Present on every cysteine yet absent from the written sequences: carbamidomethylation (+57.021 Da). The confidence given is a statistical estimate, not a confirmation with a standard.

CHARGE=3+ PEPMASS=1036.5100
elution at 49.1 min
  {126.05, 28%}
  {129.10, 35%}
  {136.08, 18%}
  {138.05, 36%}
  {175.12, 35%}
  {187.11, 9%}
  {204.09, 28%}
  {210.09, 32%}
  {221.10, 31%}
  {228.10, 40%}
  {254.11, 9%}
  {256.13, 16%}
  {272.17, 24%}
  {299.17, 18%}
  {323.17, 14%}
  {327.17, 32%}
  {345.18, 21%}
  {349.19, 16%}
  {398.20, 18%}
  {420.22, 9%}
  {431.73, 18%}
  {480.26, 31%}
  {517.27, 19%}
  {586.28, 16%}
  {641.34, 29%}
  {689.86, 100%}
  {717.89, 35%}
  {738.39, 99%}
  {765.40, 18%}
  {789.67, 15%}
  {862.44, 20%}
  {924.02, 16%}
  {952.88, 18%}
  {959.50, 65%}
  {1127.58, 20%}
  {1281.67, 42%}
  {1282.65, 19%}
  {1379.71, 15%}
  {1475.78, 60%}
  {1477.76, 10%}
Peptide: ASSVAPSSTNVESSAEGAPPPGPAPPPATSHPR - 0.90
Molecular formula: C132H207N39O48
Calculated mass: 3106.4956 Da
Mass error: +4.1 ppm
Taxon: Homo sapiens
Observed mass: 3106.508 Da
Peak identities:
175.12  y_1
272.17  y_2
765.40  y_7
862.44  y_8
431.73  y_8++
959.50  y_9
480.26  y_9++
1127.58  y_11
1281.67  y_13
641.34  y_13++
689.86  y_14++
1475.78  y_15
738.39  y_15++
345.18  b_4
228.10  b_3-H2O
327.17  b_4-H2O
398.20  b_5-H2O
187.11  internal-SV
256.13  internal-APS
323.17  internal-GAPP
349.19  internal-PPPG
420.22  internal-PPGPA
517.27  internal-PPPGPA
586.28  internal-PSSTNV

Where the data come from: The sample under study is from Homo sapiens. Recorded for this sample: strain: ZR-75-1; material: cultured breast cancer cells; health: breast carcinoma cell line; method: label-free LC-MS/MS, Q Exactive. Fragmentation method: HCD.